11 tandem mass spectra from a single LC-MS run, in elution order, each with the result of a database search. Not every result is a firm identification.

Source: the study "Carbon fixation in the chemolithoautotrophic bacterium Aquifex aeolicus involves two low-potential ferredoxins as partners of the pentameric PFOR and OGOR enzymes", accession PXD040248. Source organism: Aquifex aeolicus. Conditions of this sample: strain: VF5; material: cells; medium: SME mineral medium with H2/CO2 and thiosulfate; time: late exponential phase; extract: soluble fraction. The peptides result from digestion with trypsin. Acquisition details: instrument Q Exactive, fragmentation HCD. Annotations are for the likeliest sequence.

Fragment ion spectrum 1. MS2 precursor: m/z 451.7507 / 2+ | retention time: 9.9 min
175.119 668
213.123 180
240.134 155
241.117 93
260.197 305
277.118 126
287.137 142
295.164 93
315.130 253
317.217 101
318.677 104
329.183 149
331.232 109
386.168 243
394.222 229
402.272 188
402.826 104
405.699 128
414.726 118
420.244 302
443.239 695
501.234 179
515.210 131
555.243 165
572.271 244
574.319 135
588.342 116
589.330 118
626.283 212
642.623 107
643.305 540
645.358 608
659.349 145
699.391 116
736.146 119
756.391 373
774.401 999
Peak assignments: 260.197 is y2, 331.232 is y3, 402.272 is y4, 574.319 is y5, 645.358 is y6, 774.401 is y7, 329.183 is b3, 501.234 is b4, 572.271 is b5, 643.305 is b6, 756.391 is b7, 240.134 is b2-H2O, 241.117 is b2-NH3, 555.243 is b5-NH3, 626.283 is b6-NH3, 443.239 is prec-NH3^2, 315.130 is internal AD[+57.0215]A, 386.168 is internal AD[+57.0215]AA
Top hit: KEAD[+57.0215]AALK (confidence 0.90)
PTMs: carbamidomethylation on D4
Precursor error: -0.1 ppm
Intensity explained: 64%
Precursor neutral mass: 901.487 Da
Stretches of unproven order: none

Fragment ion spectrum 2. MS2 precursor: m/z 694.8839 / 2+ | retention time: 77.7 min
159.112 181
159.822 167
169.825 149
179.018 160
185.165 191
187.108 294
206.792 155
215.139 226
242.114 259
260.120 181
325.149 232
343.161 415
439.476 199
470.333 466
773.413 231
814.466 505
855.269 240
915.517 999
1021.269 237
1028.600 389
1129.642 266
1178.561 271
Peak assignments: 470.333 is y4, 814.466 is y7, 915.517 is y8, 1028.600 is y9, 1129.642 is y10, 260.120 is b3, 242.114 is b3-H2O, 343.161 is b4-H2O, 215.139 is internal TL
Top hit: TGTTLTN[+0.9840]QTPILK (confidence 0.75) / TGTTLTNQ[+0.9840]TPILK (confidence 0.10)
The fragments leave the site open.
Precursor neutral mass: 1387.753 Da

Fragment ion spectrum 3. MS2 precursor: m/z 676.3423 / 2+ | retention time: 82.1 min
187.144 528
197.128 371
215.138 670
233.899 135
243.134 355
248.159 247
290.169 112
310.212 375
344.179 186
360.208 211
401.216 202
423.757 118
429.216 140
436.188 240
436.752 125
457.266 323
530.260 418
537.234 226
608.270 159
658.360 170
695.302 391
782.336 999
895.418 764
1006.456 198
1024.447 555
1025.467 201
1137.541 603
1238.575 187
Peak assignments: none made
Top hit: none found
Precursor neutral mass: 1350.670 Da

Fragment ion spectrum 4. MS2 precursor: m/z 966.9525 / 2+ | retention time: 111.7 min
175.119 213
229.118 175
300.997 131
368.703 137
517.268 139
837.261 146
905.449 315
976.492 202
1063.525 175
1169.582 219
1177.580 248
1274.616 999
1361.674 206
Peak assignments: 175.119 is y1, 517.268 is y4, 905.449 is y8, 976.492 is y9, 1063.525 is y10, 1177.580 is y11, 1274.616 is y12, 1361.674 is y13, 229.118 is b2
Top hit: LDVEDSPNSAGSMID[+57.0215]AVR (confidence 0.55) / LDVEDSPNSAGSM[+57.0215]IDAVR (confidence 0.15) / another sequence or form (confidence 0.30)
The fragments leave the site open.
Precursor neutral mass: 1931.890 Da

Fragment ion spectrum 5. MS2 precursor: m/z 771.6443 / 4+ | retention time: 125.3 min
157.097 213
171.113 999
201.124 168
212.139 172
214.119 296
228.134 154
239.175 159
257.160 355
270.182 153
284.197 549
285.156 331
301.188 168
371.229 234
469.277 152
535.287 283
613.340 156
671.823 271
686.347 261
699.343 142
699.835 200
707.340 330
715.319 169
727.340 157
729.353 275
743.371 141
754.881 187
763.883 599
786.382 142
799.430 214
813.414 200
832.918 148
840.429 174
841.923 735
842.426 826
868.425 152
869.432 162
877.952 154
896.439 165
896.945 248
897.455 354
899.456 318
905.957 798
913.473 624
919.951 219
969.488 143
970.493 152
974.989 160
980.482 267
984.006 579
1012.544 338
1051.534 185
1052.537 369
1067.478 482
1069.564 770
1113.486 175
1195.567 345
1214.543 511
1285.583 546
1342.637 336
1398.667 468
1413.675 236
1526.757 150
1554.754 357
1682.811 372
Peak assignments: none made
Top hit: not identified
Precursor neutral mass: 3082.548 Da

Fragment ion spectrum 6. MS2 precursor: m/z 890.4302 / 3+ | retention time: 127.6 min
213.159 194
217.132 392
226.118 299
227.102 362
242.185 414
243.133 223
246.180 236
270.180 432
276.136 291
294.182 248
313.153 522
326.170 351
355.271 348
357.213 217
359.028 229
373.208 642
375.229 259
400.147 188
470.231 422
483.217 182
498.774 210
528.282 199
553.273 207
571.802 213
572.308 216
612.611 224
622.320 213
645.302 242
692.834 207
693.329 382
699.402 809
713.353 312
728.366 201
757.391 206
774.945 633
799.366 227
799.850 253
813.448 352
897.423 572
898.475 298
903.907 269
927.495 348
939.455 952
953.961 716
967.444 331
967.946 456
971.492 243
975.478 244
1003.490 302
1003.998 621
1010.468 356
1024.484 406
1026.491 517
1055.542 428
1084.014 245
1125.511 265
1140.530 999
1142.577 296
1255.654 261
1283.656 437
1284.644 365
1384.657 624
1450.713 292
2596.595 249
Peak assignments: 294.182 is y2, 528.282 is y4, 713.353 is y6, 939.455 is y8, 470.231 is y8^2, 1026.491 is y9, 1140.530 is y10, 1384.657 is y12, 692.834 is y12^2, 242.185 is b2, 355.271 is b3, 1284.644 is b11, 326.170 is internal LPD, 483.217 is internal PEGQA
Top hit: IKLPDPQ[+0.9840]LAC[+57.0215]M[+15.9949]PFNSPEGQAYFK as its M+1 isotope (confidence 0.75) / IKLPDPQLAC[+57.0215]M[+15.9949]PFNSPEGQAYFK as its M+2 isotope (confidence 0.15)
Either deamidation, or the instrument picked a heavier isotope.
Precursor neutral mass: 2668.269 Da (M+1 peak)

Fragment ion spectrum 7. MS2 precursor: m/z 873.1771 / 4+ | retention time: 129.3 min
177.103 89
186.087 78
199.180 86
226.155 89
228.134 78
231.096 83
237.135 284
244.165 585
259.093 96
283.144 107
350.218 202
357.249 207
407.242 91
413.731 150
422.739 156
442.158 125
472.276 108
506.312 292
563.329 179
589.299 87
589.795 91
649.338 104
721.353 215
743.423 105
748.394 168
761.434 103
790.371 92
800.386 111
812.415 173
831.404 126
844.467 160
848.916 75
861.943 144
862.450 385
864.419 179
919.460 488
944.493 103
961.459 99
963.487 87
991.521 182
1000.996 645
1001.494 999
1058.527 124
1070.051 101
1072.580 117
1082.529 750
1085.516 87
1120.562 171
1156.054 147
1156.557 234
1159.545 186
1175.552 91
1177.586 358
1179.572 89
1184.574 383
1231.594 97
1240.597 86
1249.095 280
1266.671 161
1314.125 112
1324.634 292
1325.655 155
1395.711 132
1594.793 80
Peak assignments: 244.165 is y2, 357.249 is y3, 472.276 is y4, 831.404 is y7, 944.493 is y8, 1072.580 is y9, 1266.671 is y11, 1395.711 is y12, 812.415 is y14^2, 861.943 is y15^2, 919.460 is y16^2, 1000.996 is y17^2, 1082.529 is y18^2, 1156.054 is y19^2, 1184.574 is y20^2, 1249.095 is y21^2, 237.135 is b2, 350.218 is b3, 407.242 is b4, 506.312 is b5, 563.329 is b6, 761.434 is b8, 991.521 is b10, 1120.562 is b11, 1177.586 is b12, 589.299 is b12^2, 226.155 is y2-H2O, 1175.552 is y20-H2O^2, 743.423 is b8-H2O, 844.467 is b9-H2O, 422.739 is b9-H2O^2, 231.096 is internal TE, 259.093 is internal EE, 442.158 is internal YYD, 862.450 is y15^2 isotope, 1001.494 is y17^2 isotope, 1156.557 is y19^2 isotope
Top hit: VHLGVGPTTEEGFYYDVEVEGHKITEEDLPK as its M+2 isotope (confidence 0.99)
PTMs: none
Intensity explained: 74%
Precursor neutral mass: 3488.679 Da (M+2 peak)
Stretches of unproven order: V1-H2, P7-T8, T9-E10, E18-V19, G21-H22, T25-E27, P30-K31

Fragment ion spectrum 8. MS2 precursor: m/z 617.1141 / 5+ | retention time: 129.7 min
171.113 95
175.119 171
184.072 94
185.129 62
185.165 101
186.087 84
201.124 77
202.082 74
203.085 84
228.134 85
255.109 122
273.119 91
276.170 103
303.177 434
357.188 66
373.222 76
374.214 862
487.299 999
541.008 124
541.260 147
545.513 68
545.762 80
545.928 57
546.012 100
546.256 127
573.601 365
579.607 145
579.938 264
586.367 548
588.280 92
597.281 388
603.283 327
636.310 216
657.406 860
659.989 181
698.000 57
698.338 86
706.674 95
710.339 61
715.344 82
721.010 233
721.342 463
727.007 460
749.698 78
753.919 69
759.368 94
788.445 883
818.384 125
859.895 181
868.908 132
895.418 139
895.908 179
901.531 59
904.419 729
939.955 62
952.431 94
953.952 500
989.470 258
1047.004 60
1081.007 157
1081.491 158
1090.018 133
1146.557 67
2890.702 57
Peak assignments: 175.119 is y1, 303.177 is y3, 374.214 is y4, 487.299 is y5, 586.367 is y6, 657.406 is y7, 788.445 is y8, 901.531 is y9, 276.170 is b2, 710.339 is b13^2, 818.384 is b15^2, 545.928 is b15^3, 868.908 is b16^2, 579.607 is b16^3, 904.419 is b17^2, 603.283 is b17^3, 953.952 is b18^2, 636.310 is b18^3, 989.470 is b19^2, 659.989 is b19^3, 698.000 is b20^3, 1090.018 is b21^2, 727.007 is b21^3, 1146.557 is b22^2, 357.188 is y4-NH3, 715.344 is b7-NH3, 859.895 is b16-H2O^2, 895.418 is b17-H2O^2, 895.908 is b17-NH3^2, 1081.007 is b21-H2O^2, 1081.491 is b21-NH3^2, 171.113 is internal GI, 184.072 is internal NS-H2O, 185.129 is internal LA, 186.087 is internal AN, 201.124 is internal SL, 202.082 is internal NS, 203.085 is internal MA, 255.109 is internal ANS-H2O, 273.119 is internal ANS, 579.938 is b16^3 isotope, 698.338 is b20^3 isotope
Top hit: FKDANVGIHAHNDSETAVANSLMAVLAGAR as its M+2 isotope (confidence 0.99)
PTMs: none
Intensity explained: 77%
Precursor neutral mass: 3080.534 Da (M+2 peak)
Stretches of unproven order: F1-K2, D3-D13, S14-E15, G28-A29

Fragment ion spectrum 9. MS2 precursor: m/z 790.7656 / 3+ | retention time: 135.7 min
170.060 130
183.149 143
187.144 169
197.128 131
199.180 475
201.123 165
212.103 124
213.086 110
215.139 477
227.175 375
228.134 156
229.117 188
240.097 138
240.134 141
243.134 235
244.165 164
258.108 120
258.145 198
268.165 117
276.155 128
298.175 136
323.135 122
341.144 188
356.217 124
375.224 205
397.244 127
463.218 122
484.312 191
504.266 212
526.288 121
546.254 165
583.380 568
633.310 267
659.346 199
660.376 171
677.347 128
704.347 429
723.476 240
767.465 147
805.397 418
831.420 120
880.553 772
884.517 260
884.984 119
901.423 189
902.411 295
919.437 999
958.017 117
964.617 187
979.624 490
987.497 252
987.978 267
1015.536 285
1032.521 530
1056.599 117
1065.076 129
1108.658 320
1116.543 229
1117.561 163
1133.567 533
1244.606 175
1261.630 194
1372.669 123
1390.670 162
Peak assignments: 276.155 is y2, 375.224 is y3, 504.266 is y4, 633.310 is y5, 704.347 is y6, 805.397 is y7, 919.437 is y8, 1032.521 is y9, 1133.567 is y10, 1261.630 is y11, 1390.670 is y12, 227.175 is b2, 356.217 is b3, 484.312 is b4, 583.380 is b5, 767.465 is b7, 880.553 is b8, 979.624 is b9, 1108.658 is b10, 258.145 is y2-H2O, 901.423 is y8-H2O, 902.411 is y8-NH3, 1116.543 is y10-NH3, 1244.606 is y11-NH3, 1372.669 is y12-H2O, 660.376 is b12-H2O^2, 199.180 is a2, 187.144 is internal TL-CO, 197.128 is internal VP, 201.123 is internal SL, 215.139 is internal TL, 228.134 is internal LN, 229.117 is internal VE, 240.097 is internal EQ-H2O, 243.134 is internal LE, 258.108 is internal EQ, 298.175 is internal PSL, 397.244 is internal VPSL, 526.288 is internal PSLVE
Top hit: LLEKVPSLVEQTLNTAEEVEK as its M+1 isotope (confidence 0.99)
PTMs: none
Intensity explained: 73%
Precursor neutral mass: 2369.275 Da (M+1 peak)
Stretches of unproven order: P6-S7, E20-K21

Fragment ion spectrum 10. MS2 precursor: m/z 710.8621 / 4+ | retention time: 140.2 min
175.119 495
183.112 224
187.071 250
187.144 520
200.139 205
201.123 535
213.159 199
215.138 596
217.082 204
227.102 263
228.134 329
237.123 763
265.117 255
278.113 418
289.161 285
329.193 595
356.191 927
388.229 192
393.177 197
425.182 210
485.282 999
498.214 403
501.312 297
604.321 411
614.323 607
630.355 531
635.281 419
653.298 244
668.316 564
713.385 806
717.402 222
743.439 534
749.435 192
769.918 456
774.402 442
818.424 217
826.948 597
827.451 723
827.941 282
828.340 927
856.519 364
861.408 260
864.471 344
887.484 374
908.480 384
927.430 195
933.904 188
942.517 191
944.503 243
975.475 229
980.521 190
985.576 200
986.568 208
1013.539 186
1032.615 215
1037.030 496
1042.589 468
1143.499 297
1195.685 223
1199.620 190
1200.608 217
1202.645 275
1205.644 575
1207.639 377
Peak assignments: 175.119 is y1, 329.193 is y3, 485.282 is y5, 614.323 is y6, 356.191 is y7^2, 713.385 is y13^2, 769.918 is y14^2, 826.948 is y15^2, 908.480 is y16^2, 1037.030 is y19^2, 653.298 is b5, 818.424 is y15-NH3^2, 635.281 is b5-H2O, 201.123 is a2, 425.182 is internal YNF, 827.451 is y15^2 isotope
Top hit: EVYNFIGEAYNLLRPANYPEGVPGR as its M+2 isotope (confidence 0.90)
PTMs: none
Intensity explained: 36%
Precursor neutral mass: 2839.419 Da (M+2 peak)
Stretches of unproven order: E1-F5, G7-A9, L13-Y18, G21-V22, P23-G24

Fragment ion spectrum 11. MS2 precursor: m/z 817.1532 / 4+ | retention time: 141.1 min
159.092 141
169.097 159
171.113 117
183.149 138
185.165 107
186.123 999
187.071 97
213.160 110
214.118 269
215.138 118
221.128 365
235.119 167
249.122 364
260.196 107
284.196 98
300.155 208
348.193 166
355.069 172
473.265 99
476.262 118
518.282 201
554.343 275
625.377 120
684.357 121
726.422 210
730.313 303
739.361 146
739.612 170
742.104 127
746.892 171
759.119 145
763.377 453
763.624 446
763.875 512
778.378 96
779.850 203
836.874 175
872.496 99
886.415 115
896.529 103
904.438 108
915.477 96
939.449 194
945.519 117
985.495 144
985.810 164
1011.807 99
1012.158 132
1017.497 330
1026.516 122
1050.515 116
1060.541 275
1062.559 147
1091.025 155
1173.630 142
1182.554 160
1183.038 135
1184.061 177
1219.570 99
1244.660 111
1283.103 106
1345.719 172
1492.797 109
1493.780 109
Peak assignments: 518.282 is y4, 945.519 is y8, 473.265 is y8^2, 1060.541 is y9, 1173.630 is y10, 1244.660 is y11, 1345.719 is y12, 1492.797 is y13, 746.892 is y13^2, 1026.516 is y18^2, 1091.025 is y19^2, 1184.061 is y20^2, 1219.570 is y21^2, 939.449 is y25^3, 1017.497 is y27^3, 763.377 is y27^4, 1050.515 is y28^3, 214.118 is b2, 836.874 is b15^2, 886.415 is b16^2, 186.123 is a2, 300.155 is internal AID, 348.193 is internal VFT, 476.262 is internal PHGAI, 159.092 is immonium W, 763.624 is y27^4 isotope, 763.875 is y27^4 2nd isotope
Top hit: NVPHGAIHAWEEDTDVFTAIDKALDELEK as its M+2 isotope (confidence 0.98)
PTMs: none
Intensity explained: 52%
Precursor neutral mass: 3264.584 Da (M+2 peak)
Stretches of unproven order: P3-H4, G5-H8, E12-D15, K22-D25, E26-K29